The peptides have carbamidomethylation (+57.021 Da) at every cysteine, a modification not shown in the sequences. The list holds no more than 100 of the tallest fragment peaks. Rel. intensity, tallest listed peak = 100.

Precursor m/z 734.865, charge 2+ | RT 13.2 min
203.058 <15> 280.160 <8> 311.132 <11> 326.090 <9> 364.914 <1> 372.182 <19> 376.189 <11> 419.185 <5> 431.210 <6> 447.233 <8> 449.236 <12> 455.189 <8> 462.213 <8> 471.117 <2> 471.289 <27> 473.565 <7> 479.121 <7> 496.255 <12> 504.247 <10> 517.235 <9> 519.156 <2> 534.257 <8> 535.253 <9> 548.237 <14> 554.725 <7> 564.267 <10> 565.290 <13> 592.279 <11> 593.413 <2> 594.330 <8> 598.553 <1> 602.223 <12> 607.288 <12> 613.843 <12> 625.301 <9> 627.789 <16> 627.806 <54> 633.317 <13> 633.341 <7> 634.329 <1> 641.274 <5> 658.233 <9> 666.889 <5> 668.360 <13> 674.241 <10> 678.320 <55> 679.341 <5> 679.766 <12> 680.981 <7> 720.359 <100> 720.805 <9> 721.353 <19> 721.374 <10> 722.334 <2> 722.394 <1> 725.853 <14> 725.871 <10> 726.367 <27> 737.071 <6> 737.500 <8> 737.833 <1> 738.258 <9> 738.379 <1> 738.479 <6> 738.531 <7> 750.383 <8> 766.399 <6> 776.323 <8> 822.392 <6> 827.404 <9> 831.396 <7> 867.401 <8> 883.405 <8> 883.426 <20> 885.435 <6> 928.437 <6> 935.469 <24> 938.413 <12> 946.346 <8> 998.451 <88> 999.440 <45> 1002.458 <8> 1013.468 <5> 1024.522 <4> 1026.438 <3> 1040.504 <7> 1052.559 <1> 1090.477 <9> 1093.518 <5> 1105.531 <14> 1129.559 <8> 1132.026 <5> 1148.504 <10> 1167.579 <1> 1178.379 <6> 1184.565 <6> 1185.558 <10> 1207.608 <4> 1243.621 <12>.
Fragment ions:
y7 720.359
y9 998.451
y13²⁺ 678.320
y12²⁺ 627.806
b5 471.289
precursor-NH3²⁺ 726.367
b9 935.469
y8 883.426
int. AGKD 372.182
y11²⁺ 592.279
y3 376.189
precursor-H2O²⁺ 725.871
y5-NH3 517.235
y5 534.257
y4 447.233
y6 633.341
b12 1207.608
Suggested sequence: ITAGKDYSVSANSR (99%)
Bond coverage: 11 of 13
Precursor neutral mass: 1467.715 Da

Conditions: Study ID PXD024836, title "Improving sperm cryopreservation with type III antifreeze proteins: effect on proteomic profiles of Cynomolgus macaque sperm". Conditions of this sample: organism: Macaca fascicularis; material: sperm. Peptides were produced with trypsin as the protease. Mass spectrometer: timsTOF Pro.